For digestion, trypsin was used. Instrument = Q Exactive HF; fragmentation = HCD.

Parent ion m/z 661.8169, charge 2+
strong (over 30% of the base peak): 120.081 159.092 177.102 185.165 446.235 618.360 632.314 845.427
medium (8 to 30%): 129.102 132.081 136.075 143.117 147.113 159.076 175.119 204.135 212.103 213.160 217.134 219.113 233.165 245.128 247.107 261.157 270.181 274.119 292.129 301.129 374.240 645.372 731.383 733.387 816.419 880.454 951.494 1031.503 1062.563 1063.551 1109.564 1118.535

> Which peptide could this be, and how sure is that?
[Carbamidomethyl]-FSWNVWPSSR
Assignment confidence: probable, 85%
Other candidates: -

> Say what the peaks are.
175.119: y1, 446.235: y4, 632.314: y5, 731.383: y6, 845.427: y7, 1031.503: y8, 1118.535: y9, 292.129: b2, 274.119: b2-H2O, 177.102: a1, 301.129: int WN, 120.081: immonium F, 159.092: immonium W